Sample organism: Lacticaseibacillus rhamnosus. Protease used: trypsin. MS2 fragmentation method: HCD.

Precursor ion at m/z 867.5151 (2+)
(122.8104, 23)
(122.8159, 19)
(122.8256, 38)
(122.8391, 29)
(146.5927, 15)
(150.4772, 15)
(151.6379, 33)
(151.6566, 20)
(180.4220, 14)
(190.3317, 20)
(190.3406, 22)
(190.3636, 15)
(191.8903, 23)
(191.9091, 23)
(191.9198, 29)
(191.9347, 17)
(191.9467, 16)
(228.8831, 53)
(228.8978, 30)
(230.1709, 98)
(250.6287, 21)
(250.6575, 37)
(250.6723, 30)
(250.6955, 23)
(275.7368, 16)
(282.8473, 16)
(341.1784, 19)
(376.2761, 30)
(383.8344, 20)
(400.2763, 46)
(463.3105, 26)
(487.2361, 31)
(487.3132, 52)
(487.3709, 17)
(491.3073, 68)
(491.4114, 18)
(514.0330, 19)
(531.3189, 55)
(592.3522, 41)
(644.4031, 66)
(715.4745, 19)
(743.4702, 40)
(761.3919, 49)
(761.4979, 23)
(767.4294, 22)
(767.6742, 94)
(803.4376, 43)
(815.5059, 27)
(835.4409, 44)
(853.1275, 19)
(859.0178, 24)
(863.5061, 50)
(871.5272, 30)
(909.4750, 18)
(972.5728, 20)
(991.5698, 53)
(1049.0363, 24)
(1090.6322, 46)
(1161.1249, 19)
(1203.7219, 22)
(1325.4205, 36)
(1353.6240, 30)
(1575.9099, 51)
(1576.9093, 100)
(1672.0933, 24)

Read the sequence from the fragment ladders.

The neutral mass calculated from the precursor m/z 867.5151 and charge 2+ is 1733.016 Da.

y ions: C-terminus first, starting mass water plus a proton (19.018):
y1 376.2761: +357.2583 = K(+229.16)
y2 463.3105: +87.0344 = S
y3 592.3522: +129.0417 = E
y ion 863.5061: +271.1539 = residues left unassigned
y ion 991.5698: +128.0637 = Q
y ion 1090.6322: +99.0624 = V
y ion 1203.7219: +113.0897 = L/I
Whole peptide (MH+) minus the last y ion: 530.30 = residues left unassigned

b-ion series, N-terminus onward, starting at 1.007 (a proton):
b2 400.2763: +399.2690 = possibly A + V, or G + L/I, after taking off the terminal +229.16 (order not shown)
b3 531.3189: +131.0426 = M
b4 644.4031: +113.0842 = L/I
b5 743.4702: +99.0671 = V
b6 871.5272: +128.0570 = Q
b7 972.5728: +101.0456 = T

Given the precursor mass, the b ion at 972.5728 and the y ion at 592.3522 break bonds that are 170.11 apart: possibly A + V, or G + L/I (order not shown)

Putting the steps together: [gap 399.2690]MLVQT[gap 170.11]ESK[+229.1629]. This is not a full sequence. L stands for leucine or isoleucine, which have the same mass.

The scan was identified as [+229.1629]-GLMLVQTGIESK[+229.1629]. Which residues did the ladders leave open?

[+229.1629]-GL weighs 399.268, for the gap of 399.2690.
GI weighs 170.106, for the gap of 170.11.
Whole peptide: calculated 1733.016 Da, measured 1733.016.

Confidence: very strong, 99%
Fragment assignments:
m/z 230.1709: tag ion
m/z 376.2761: y1
m/z 400.2763: b2
m/z 463.3105: y2
m/z 531.3189: b3
m/z 592.3522: y3
m/z 644.4031: b4
m/z 715.4745: a5
m/z 743.4702: b5
m/z 863.5061: y6
m/z 871.5272: b6
m/z 972.5728: b7
m/z 991.5698: y7
m/z 1090.6322: y8
m/z 1203.7219: y9